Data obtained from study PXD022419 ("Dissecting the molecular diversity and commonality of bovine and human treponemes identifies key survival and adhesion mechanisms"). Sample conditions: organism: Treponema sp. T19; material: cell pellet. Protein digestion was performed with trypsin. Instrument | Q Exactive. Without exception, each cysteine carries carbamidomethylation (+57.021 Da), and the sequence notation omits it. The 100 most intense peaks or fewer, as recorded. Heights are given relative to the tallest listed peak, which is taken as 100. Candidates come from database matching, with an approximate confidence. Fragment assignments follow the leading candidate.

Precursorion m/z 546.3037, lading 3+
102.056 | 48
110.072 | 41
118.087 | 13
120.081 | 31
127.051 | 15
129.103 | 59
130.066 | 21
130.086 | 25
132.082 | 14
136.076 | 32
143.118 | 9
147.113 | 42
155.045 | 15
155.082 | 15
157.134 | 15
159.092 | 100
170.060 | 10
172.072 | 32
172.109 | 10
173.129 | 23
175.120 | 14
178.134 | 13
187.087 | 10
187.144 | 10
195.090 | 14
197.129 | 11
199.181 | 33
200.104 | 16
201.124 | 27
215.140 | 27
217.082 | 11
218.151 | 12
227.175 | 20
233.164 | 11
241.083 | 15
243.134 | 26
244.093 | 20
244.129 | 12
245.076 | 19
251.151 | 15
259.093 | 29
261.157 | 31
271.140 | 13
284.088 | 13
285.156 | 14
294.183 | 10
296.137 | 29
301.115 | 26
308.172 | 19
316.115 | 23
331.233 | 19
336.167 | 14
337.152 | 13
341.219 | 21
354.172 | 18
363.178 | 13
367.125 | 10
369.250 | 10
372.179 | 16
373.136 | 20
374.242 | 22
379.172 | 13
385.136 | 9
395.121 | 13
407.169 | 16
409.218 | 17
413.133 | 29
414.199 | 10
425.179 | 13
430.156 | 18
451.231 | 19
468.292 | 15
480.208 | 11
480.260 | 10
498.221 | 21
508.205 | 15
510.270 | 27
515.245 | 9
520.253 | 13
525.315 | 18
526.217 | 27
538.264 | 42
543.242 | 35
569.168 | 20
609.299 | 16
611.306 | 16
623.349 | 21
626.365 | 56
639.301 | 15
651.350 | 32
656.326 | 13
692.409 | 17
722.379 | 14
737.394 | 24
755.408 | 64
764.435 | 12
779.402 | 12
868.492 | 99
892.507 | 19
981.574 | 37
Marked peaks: 102.056 = imm(E) | 110.072 = imm(H) | 129.103 = y1-H2O | 130.086 = y1-NH3 | 143.118 = a2 | 147.113 = y1 | 201.124 = y2-NH3 | 218.151 = y2 | 285.156 = b3 | 296.137 = internal TGH | 301.115 = internal GNE | 308.172 = internal GHL | 331.233 = y3 | 372.179 = internal EEL | 373.136 = internal NEE | 409.218 = internal TGHL | 414.199 = b4 | 425.179 = internal ETGH | 430.156 = internal GNEE | 468.292 = y4 | 515.245 = a5 | 525.315 = y5 | 526.217 = b5-NH3 | 543.242 = b5 | 626.365 = y6 | 639.301 = b6-NH3 | 656.326 = b6 | 737.394 = y7-H2O | 755.408 = y7 | 868.492 = y8 | 981.574 = y9
Shortlist:
1. IGNEELILETGHLAK - 99%
Chemical formula: C72H121N19O24; Calculated mass: 1635.8832 Da; Share of listed intensity explained: 40%; Backbone bonds with an ion: 12 of 14; From protein: Polyribonucleotide nucleotidyltransferase (pnp, A0AA87NT67); Position in protein: 9-23; Order not fixed by the main ion series: I1-N3